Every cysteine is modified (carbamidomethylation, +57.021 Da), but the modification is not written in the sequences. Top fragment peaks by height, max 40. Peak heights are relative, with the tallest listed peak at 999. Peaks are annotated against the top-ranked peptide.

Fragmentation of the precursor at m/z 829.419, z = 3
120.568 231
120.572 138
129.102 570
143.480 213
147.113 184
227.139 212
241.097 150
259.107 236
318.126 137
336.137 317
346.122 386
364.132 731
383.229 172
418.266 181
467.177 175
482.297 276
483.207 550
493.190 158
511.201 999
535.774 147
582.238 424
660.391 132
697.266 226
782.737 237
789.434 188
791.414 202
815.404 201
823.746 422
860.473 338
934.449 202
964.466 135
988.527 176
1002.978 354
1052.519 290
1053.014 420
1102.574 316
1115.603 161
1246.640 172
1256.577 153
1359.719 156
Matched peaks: 147.113: y1 +K; 418.266: y4 +ATV; 660.391: y6 +IE; 789.434: y7 +E; 860.473: y8 +A; 988.527: y9 +Q; 1102.574: y10 +N; 1359.719: y12 +EK; 934.449: y16^2; 1002.978: y17^2 +H; 1052.519: y18^2 +V; 383.229: b3 +(+26)-DLK; 482.297: b4 +V; 964.466: b8; 1256.577: b10 +YE; 129.102: y1-H2O; 227.139: a2; 823.746: prec-NH3^3; 346.122: int SEE; 1053.014: y18^2 iso1
Candidate peptides:
1) (+26)-DLKVHSEEYEKNQAEIEATVK (0.70)
Observed mass: 2485.235 Da

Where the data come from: The origin of the sample is Caenorhabditis elegans. Sample conditions: treatment: BS3 cross-linking; dose: 0.5 mM BS3; extract: in-gel trypsin digest of cross-linked bands. Enzymatic digestion was performed using trypsin. Instrument for these spectra: Orbitrap Ascend.